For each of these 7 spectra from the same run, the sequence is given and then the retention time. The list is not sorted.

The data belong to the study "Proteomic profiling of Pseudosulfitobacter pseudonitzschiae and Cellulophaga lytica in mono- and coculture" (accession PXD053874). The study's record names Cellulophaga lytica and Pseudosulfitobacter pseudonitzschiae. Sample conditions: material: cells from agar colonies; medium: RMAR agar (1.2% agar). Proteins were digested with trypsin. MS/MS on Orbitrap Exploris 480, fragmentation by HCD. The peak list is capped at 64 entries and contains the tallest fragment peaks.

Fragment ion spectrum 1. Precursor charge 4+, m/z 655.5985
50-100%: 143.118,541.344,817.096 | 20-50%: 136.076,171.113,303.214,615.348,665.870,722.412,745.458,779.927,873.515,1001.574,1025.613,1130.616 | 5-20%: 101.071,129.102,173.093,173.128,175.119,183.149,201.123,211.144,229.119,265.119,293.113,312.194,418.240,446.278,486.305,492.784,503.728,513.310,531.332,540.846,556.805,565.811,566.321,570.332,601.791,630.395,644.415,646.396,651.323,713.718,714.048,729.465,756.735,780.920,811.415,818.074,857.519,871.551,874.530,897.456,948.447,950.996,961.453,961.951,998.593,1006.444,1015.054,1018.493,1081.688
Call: AVYEQKDNLDLTVEQQTLLDKR
ID confidence: high
Runners-up: none found
Assignments: 101.07 = imm. Q; 136.08 = imm. Y; 143.12 = a2; 171.11 = b2; 173.13 = internal-TV-CO; 175.12 = y1; 201.12 = internal-TV; 229.12 = internal-LD; 265.12 = internal-YE-CO; 293.11 = internal-YE; 303.21 = y2; 418.24 = y3; 513.31 = y4-H2O; 531.33 = y4; 556.81 = y9-H2O(2+); 565.81 = y9(2+); 615.35 = y10(2+); 644.42 = y5; 665.87 = y11(2+); 722.41 = y12(2+); 745.46 = y6; 779.93 = y13(2+); 817.10 = y20(3+); 873.52 = y7; 948.45 = b8; 951.00 = y16(2+); 1001.57 = y8; 1015.05 = y17(2+); 1130.62 = y9
Looks chimeric with: TANPAQVATAIVR (2+), giving 173.09 = b2; 630.40 = y6; 729.47 = y7; 857.52 = y8; 1025.61 = y10
tR = 28.1 min

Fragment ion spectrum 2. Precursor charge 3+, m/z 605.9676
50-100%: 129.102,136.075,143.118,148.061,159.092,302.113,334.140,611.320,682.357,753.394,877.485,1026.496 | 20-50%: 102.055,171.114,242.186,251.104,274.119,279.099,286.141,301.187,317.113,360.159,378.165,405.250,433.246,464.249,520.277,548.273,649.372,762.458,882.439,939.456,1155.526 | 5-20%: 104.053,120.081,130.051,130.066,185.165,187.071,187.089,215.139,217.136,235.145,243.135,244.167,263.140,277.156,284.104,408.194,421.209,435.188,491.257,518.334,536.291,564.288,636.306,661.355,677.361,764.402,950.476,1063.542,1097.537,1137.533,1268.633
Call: GLDYVIESGEAAFYGPK
ID confidence: high
Runners-up: none found
Assignments: 102.06 = imm. E; 120.08 = imm. F; 129.10 = y1-H2O; 136.08 = imm. Y; 143.12 = a2; 171.11 = b2; 187.07 = internal-GE; 215.14 = internal-IE-CO; 235.15 = internal-YV-CO; 243.14 = internal-IE; 244.17 = y2; 251.10 = internal-DY-CO; 263.14 = internal-YV; 279.10 = internal-DY; 286.14 = b3; 301.19 = y3; 378.17 = internal-DYV; 464.25 = y4; 520.28 = a5; 548.27 = b5; 611.32 = y5; 661.36 = b6; 682.36 = y6; 753.39 = y7; 882.44 = y8; 939.46 = y9; 1026.50 = y10; 1137.53 = y11-H2O; 1155.53 = y11; 1268.63 = y12
Looks chimeric with: IKYLMIDWE (2+), giving 148.06 = y1; 242.19 = b2; 334.14 = y2; 405.25 = b3; 518.33 = b4; 649.37 = b5; 762.46 = b6; 877.49 = b7; 1097.54 = y8
tR = 42.1 min

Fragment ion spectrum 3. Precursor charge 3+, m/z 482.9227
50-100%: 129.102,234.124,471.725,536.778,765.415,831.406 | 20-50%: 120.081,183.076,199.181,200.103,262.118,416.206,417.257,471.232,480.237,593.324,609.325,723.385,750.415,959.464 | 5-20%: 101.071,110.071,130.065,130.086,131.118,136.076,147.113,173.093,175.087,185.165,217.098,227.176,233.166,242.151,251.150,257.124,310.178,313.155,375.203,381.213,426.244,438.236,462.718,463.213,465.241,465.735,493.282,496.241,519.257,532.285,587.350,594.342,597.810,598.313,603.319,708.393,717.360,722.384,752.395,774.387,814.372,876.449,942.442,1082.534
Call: NFIIQGGNADNRK
ID confidence: high
Runners-up: none found
Assignments: 101.07 = imm. Q; 120.08 = imm. F; 129.10 = y1-H2O; 130.09 = y1-NH3; 147.11 = y1; 199.18 = internal-II-CO; 227.18 = internal-II; 234.12 = a2; 242.15 = internal-IQ; 262.12 = b2; 375.20 = b3; 416.21 = y8(2+); 417.26 = y3; 471.23 = y9-H2O(2+); 471.73 = y9-NH3(2+); 480.24 = y9(2+); 532.29 = y4; 536.78 = y10(2+); 593.32 = y11(2+); 603.32 = y5; 717.36 = y6; 774.39 = y7; 814.37 = y8-NH3; 831.41 = y8; 942.44 = y9-NH3; 959.46 = y9
tR = 17.6 min

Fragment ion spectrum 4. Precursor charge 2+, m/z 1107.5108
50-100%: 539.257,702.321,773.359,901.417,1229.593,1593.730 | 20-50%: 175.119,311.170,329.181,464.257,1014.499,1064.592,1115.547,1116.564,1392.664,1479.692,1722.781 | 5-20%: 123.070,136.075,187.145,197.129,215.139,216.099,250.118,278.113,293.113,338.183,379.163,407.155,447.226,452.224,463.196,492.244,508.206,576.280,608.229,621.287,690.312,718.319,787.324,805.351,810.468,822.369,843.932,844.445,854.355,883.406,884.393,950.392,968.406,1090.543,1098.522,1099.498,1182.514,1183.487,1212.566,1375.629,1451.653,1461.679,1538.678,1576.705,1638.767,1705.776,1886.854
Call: ITNYENSYNTLQAYSNYR
ID confidence: high
Runners-up: none found
Assignments: 136.08 = imm. Y; 175.12 = y1; 187.15 = a2; 197.13 = b2-H2O; 215.14 = b2; 216.10 = internal-TN; 250.12 = internal-NY-CO; 278.11 = internal-NY; 293.11 = internal-YE; 311.17 = b3-H2O; 329.18 = b3; 338.18 = y2; 379.16 = internal-TNY; 407.16 = internal-NYE; 452.22 = y3; 492.24 = b4; 508.21 = internal-TNYE; 539.26 = y4; 621.29 = b5; 702.32 = y5; 773.36 = y6; 822.37 = b7; 883.41 = y7-H2O; 884.39 = y7-NH3; 901.42 = y7; 968.41 = b8-NH3; 1014.50 = y8; 1115.55 = y9; 1182.51 = b10-H2O; 1183.49 = b10-NH3; 1212.57 = y10-NH3; 1229.59 = y10; 1375.63 = y11-NH3; 1392.66 = y11; 1461.68 = y12-H2O; 1479.69 = y12; 1576.71 = y13-NH3; 1593.73 = y13; 1722.78 = y14
tR = 30.5 min

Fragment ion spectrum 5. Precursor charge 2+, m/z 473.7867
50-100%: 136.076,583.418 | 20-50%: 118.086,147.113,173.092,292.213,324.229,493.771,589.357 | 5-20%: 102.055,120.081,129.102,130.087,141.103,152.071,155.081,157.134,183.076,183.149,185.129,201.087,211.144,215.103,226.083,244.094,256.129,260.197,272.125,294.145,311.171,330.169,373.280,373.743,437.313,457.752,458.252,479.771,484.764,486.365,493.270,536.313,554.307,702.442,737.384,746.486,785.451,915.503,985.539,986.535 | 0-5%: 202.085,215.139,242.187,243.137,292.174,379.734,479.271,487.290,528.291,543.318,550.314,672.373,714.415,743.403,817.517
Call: EAYPIIIK
ID confidence: high
Runners-up: none found
Assignments: 102.06 = a1; 129.10 = y1-H2O; 130.09 = y1-NH3; 136.08 = imm. Y; 147.11 = y1; 173.09 = a2; 183.08 = b2-H2O; 183.15 = internal-PI-CO; 201.09 = b2; 211.14 = internal-PI; 242.19 = y2-H2O; 260.20 = y2; 292.21 = y5(2+); 324.23 = internal-PII; 373.28 = y3; 373.74 = y6(2+); 437.31 = internal-PIII; 486.37 = y4; 487.29 = internal-YPII; 583.42 = y5; 746.49 = y6; 817.52 = y7
tR = 27.9 min

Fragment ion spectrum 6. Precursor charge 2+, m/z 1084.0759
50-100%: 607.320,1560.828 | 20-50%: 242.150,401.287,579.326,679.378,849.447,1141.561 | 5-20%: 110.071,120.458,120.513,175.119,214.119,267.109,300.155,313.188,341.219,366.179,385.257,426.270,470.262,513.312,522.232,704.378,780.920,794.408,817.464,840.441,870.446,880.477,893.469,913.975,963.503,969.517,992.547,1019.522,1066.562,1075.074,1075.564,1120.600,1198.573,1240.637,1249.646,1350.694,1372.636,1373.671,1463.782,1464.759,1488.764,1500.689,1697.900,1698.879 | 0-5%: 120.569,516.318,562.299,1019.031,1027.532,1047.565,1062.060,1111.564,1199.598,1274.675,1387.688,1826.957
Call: IQVEHPITEQVVDYDLIR
ID confidence: high
Runners-up: none found
Assignments: 110.07 = imm. H; 175.12 = y1; 242.15 = b2; 267.11 = internal-EH; 341.22 = b3; 366.18 = internal-VEH; 401.29 = y3; 470.26 = b4; 516.32 = y4; 579.33 = a5; 607.32 = b5; 679.38 = y5; 704.38 = b6; 780.92 = y13(2+); 794.41 = y6; 817.46 = b7; 840.44 = y14-H2O(2+); 849.45 = y14(2+); 893.47 = y7; 913.98 = y15(2+); 963.50 = y16(2+); 992.55 = y8; 1019.03 = y17-NH3(2+); 1027.53 = y17(2+); 1075.07 = precursor-H2O(2+); 1075.56 = precursor-NH3(2+); 1120.60 = y9; 1249.65 = y10; 1274.68 = b11; 1350.69 = y11; 1463.78 = y12; 1488.76 = b13; 1560.83 = y13; 1697.90 = y14
tR = 32.8 min

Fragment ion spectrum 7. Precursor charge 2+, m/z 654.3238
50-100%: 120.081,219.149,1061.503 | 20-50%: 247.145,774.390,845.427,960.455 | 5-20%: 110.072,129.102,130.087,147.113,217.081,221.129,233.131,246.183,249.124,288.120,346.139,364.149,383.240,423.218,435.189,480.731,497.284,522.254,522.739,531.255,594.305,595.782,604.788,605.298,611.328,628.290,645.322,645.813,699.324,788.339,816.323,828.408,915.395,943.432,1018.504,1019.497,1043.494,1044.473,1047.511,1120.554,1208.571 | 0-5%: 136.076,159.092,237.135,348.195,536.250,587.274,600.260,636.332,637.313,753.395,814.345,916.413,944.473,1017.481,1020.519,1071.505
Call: VFTDAYNNHVK
ID confidence: high
Runners-up: none found
Assignments: 110.07 = imm. H; 120.08 = imm. F; 129.10 = y1-H2O; 130.09 = y1-NH3; 136.08 = imm. Y; 147.11 = y1; 217.08 = internal-TD; 219.15 = a2; 221.13 = internal-FT-CO; 237.14 = internal-HV; 246.18 = y2; 247.15 = b2; 249.12 = internal-FT; 288.12 = internal-TDA; 346.14 = internal-FTD-H2O; 348.20 = b3; 364.15 = internal-FTD; 383.24 = y3; 423.22 = y7(2+); 435.19 = internal-FTDA; 480.73 = y8(2+); 497.28 = y4; 522.25 = y9-H2O(2+); 531.26 = y9(2+); 594.31 = y5-NH3; 595.78 = y10-H2O(2+); 604.79 = y10(2+); 611.33 = y5; 645.32 = precursor-H2O(2+); 645.81 = precursor-NH3(2+); 774.39 = y6; 828.41 = y7-NH3; 845.43 = y7; 943.43 = y8-NH3; 960.46 = y8; 1043.49 = y9-H2O; 1061.50 = y9; 1208.57 = y10
tR = 15.7 min